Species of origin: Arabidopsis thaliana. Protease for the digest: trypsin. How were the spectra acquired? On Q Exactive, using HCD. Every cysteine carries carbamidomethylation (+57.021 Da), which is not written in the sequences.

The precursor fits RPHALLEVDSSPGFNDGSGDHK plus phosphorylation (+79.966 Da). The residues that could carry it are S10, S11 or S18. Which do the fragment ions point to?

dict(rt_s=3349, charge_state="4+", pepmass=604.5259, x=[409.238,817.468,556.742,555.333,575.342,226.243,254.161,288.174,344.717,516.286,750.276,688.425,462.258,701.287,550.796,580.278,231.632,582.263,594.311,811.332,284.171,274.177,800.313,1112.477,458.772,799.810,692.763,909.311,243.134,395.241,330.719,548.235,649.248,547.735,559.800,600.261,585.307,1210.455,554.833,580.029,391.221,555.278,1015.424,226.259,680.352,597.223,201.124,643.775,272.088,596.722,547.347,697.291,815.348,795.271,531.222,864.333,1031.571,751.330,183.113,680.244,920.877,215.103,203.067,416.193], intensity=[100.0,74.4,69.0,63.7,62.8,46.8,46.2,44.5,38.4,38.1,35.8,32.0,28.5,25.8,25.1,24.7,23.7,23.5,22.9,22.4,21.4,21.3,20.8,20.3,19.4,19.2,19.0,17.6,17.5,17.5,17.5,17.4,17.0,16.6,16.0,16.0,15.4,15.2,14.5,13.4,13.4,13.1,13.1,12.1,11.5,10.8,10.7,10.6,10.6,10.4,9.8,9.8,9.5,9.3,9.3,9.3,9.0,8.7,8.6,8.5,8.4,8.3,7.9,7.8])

The modified site is S18, giving RPHALLEVDSSPGFNDGS(+79.97)GDHK. Compatible with b13^2+ at 680.352, y8 at 909.311 and y11 at 1210.455: S18. Not compatible: S11. Compatible with b10^2+ at 559.800, y12^2+ at 649.248 and y8 at 909.311: S18. Not compatible: S10.

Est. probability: 99%
Marked peaks: 203.067 = internal-DS, 215.103 = internal-VD, 231.632 = b4^2+, 243.134 = internal-LE, 254.161 = b2, 284.171 = y2, 288.174 = b5^2+, 344.717 = b6^2+, 391.221 = b3, 409.238 = b7^2+, 416.193 = internal-PGFN, 458.772 = b8^2+, 462.258 = b4, 516.286 = b9^2+, 531.222 = internal-PGFND, 547.347 = a5, 550.796 = b10-H2O^2+, 556.742 = y11-H3PO4^2+, 559.800 = b10^2+, 575.342 = b5, 580.029 = p-H3PO4^4+, 580.278 = p-H3PO4^4+ M+1, 582.263 = y6-H3PO4, 594.311 = b11-H2O^2+, 596.722 = y11-H2O^2+, 597.223 = y11-NH3^2+, 643.775 = y13-H3PO4^2+, 649.248 = y12^2+, 680.244 = y6, 680.352 = b13^2+, 688.425 = b6, 692.763 = y13^2+, 697.291 = y7-H3PO4, 701.287 = y14-H3PO4^2+, 750.276 = y14^2+, 795.271 = y7, 799.810 = y15^2+, 800.313 = y15^2+ M+1, 811.332 = y8-H3PO4, 815.348 = y16-H3PO4^2+, 817.468 = b7, 864.333 = y16^2+, 909.311 = y8, 920.877 = y17^2+, 1015.424 = y10-H3PO4, 1031.571 = b9, 1112.477 = y11-H3PO4, 1210.455 = y11